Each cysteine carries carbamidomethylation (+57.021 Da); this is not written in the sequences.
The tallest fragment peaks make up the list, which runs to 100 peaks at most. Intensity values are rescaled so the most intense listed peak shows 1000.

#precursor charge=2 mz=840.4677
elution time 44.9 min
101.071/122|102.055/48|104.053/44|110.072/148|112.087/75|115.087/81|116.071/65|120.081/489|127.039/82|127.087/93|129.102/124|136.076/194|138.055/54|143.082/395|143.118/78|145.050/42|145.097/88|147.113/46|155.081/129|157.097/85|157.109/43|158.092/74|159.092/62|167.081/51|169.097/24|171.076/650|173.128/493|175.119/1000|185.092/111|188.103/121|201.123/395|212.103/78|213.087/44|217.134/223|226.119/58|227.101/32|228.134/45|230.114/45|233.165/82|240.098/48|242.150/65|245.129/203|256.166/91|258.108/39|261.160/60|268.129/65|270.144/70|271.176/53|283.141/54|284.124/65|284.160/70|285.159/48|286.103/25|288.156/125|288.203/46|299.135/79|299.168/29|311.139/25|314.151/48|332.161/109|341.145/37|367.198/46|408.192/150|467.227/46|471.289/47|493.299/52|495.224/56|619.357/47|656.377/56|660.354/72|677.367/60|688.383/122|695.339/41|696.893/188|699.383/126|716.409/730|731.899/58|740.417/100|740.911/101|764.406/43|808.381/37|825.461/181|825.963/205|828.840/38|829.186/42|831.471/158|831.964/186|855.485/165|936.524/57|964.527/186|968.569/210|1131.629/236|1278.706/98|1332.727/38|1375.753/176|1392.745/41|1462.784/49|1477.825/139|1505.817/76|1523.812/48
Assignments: y1 +R at 175.119 | y2 +L at 288.203 | y5 +PSF at 619.357 | y6 +P at 716.409 | y8(2+) +LR at 493.299 | y11(2+) +PFY at 696.893 | b2 +SL at 201.123 | b3 +S at 288.156 | b6 +PFY at 695.339 | b8 +LR at 964.527 | b13 at 1505.817 | y1-H2O at 157.109 | y1-NH3 at 158.092 | y2-NH3 at 271.176 | y6-NH3 at 699.383 | y7-NH3 at 855.485 | y8-NH3 at 968.569 | y9-NH3 at 1131.629 | y10-NH3 at 1278.706 | y11-NH3 at 1375.753 | y11-NH3(2+) at 688.383 | y12-NH3 at 1462.784 | y12-NH3(2+) at 731.899 | b3-H2O at 270.144 | b4-H2O at 367.198 | a2 at 173.128 | a8 at 936.524 | a13 at 1477.825 | internal-SP-CO at 157.097 | internal-SP-H2O at 167.081 | internal-SP at 185.092 | internal-PF-CO at 217.134 | internal-FL-CO at 233.165 | internal-PF at 245.129 | internal-FL at 261.160 | internal-FY at 311.139 | internal-SPF-H2O at 314.151 | internal-SPF at 332.161 | internal-PFY at 408.192 | internal-SPFY at 495.224 | Imm-R-NH3 at 112.087 | Imm-F at 120.081 | Imm-Y at 136.076
Possible sequences: {"SLSPFYLRPPSFLR": 0.99}
Modified residues: none
Chemical formula: C81H122N20O19
Calculated mass: 1678.9195 Da
Precursor error: +0.8 ppm
Bonds covered: 7 of 13
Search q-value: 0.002
Species: Homo sapiens
Measured neutral mass: 1678.921 Da
Stretches of unproven order: S1-L2, P4-Y6, L7-R8, P10-F12

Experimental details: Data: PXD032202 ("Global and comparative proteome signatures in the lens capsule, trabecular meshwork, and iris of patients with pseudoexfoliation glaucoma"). The specimen is from Homo sapiens. The sample: clinical group: pseudoexfoliation glaucoma. Enzyme: trypsin. Instrument used: Q Exactive. Fragmentation used: HCD.